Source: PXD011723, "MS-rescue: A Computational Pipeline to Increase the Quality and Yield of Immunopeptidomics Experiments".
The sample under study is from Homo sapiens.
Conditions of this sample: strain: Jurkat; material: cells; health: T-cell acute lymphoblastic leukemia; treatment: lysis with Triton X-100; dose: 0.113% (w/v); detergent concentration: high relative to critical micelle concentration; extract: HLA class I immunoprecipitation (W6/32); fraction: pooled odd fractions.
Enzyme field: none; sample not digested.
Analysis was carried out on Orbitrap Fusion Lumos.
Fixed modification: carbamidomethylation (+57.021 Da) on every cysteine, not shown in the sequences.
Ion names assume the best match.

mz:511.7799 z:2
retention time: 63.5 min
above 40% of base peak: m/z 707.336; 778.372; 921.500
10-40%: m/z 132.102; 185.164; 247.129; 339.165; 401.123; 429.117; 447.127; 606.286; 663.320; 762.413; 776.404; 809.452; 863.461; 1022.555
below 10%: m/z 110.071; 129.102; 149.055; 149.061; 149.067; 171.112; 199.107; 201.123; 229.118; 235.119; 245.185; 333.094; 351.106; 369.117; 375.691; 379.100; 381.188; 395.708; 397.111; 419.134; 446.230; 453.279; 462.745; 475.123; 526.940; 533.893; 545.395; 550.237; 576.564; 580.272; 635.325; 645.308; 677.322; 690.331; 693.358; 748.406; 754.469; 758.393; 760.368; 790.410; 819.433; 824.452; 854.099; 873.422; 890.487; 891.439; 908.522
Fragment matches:
y1: 132.10
y2: 245.19
y4: 453.28
y7: 824.45
y8: 921.50
b2: 199.11
b6: 707.34
b7: 778.37
b8²⁺: 446.23
b7-H2O: 760.37
a2: 171.11
int PEELH: 606.29
int PEELHA: 677.32
imm. H: 110.07
Interpretation: TPEELHAIL - 99%
PTMs: none | Calculated mass: 1021.5444 Da | Share of listed intensity explained: 41% | Bonds covered: 6 of 8 | Protein match: Protein C-ets-2 (ETS2, P15036) | Neutral mass: 1021.545 Da